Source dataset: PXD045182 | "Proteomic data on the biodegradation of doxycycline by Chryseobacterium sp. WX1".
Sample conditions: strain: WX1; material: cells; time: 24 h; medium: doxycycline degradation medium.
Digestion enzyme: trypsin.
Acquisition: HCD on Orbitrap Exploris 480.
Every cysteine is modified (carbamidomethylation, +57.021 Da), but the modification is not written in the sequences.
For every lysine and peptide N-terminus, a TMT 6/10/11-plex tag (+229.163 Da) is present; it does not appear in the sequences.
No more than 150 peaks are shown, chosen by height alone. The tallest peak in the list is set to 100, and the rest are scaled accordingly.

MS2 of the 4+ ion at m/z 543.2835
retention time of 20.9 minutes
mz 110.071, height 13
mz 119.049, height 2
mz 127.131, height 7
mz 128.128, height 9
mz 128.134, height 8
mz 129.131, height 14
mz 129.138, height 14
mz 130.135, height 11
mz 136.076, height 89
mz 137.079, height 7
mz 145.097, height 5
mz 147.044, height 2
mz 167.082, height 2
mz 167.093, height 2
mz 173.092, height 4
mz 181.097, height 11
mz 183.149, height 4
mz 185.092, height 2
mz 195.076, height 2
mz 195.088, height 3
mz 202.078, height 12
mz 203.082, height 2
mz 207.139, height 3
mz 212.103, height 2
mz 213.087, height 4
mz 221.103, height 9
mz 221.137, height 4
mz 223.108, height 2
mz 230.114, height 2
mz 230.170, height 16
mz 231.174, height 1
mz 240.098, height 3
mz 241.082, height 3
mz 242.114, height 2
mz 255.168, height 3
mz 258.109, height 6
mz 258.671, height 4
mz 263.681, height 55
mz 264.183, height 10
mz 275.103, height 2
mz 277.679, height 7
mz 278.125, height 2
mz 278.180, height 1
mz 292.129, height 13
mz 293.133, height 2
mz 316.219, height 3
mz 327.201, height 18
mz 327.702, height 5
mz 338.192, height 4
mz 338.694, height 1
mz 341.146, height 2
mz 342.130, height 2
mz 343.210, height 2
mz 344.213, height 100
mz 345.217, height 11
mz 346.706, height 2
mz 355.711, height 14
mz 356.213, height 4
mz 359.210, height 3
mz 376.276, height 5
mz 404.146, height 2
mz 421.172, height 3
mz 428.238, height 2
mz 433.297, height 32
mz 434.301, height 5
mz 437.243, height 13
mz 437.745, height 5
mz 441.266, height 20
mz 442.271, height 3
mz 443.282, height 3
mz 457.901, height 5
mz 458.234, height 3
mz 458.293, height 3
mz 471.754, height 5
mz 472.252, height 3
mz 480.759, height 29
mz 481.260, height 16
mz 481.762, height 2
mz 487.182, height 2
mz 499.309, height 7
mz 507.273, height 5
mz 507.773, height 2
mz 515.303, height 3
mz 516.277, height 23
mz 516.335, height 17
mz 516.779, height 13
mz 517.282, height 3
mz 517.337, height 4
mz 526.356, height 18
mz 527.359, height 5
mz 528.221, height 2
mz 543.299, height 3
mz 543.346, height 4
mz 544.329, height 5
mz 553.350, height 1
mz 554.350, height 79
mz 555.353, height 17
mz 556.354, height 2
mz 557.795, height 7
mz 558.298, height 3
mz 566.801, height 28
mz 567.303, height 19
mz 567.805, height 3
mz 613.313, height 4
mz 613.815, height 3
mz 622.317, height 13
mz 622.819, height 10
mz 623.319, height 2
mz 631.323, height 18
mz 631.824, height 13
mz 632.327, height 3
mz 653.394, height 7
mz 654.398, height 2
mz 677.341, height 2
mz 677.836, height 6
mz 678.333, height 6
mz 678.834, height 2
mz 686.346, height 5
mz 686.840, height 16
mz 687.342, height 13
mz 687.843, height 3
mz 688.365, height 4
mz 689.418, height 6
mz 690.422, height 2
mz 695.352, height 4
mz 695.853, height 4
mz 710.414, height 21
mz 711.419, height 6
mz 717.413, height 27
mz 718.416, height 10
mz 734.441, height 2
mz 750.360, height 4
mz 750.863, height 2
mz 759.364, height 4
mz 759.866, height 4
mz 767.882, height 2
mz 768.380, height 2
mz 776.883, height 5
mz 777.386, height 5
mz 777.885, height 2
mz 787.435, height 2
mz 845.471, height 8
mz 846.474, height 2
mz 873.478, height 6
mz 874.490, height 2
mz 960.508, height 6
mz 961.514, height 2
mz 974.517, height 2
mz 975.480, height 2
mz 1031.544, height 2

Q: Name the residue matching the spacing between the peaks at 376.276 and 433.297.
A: The gap amounts to 57.021; the matching residue is glycine (G) at residue mass 57.021.

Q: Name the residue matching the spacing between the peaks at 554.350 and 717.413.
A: For a gap of 163.063, the match is tyrosine (Y), with residue mass 163.063.

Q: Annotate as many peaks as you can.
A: 376.276 -> y1, 433.297 -> y2, 344.213 -> b1, 441.266 -> b2, 554.350 -> b3, 717.413 -> b4, 845.471 -> b5, 974.517 -> b6, 516.335 -> y3-CH4SO, 653.394 -> y4-CH4SO, 710.414 -> y5-CH4SO, 873.478 -> y6-CH4SO, 960.508 -> y7-CH4SO, 1031.544 -> y8-CH4SO, 316.219 -> a1, 526.356 -> a3, 689.418 -> a4, 145.097 -> internal TA-CO, 167.093 -> internal GH-CO, 173.092 -> internal TA, 195.088 -> internal GH, 230.114 -> internal QE-CO, 240.098 -> internal QE-H2O, 258.109 -> internal QE, 292.129 -> internal YQ, 421.172 -> internal YQE, 110.071 -> immonium H, 136.076 -> immonium Y, 230.170 -> intact tag, 127.131 -> tag reporter, 128.128 -> tag reporter, 128.134 -> tag reporter, 129.131 -> tag reporter, 129.138 -> tag reporter, 130.135 -> tag reporter, 137.079 -> immonium Y isotope, 231.174 -> intact tag isotope, 293.133 -> internal YQ isotope, 345.217 -> b1 isotope, 434.301 -> y2 isotope, 442.271 -> b2 isotope, 517.337 -> y3-CH4SO isotope, 527.359 -> a3 isotope, 555.353 -> b3 isotope, 556.354 -> b3 2nd isotope, 654.398 -> y4-CH4SO isotope, 690.422 -> a4 isotope, 711.419 -> y5-CH4SO isotope, 718.416 -> b4 isotope, 846.474 -> b5 isotope, 961.514 -> y7-CH4SO isotope

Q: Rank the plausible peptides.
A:
* NPIYQETASYGHM[Oxidation]GK (prob. 90%)

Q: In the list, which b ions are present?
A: b1, b2, b3, b4, b5 and b6.

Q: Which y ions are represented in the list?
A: y1 and y2.

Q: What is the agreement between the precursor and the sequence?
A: Against the calculated m/z of 543.2805, the error is +5.5 ppm.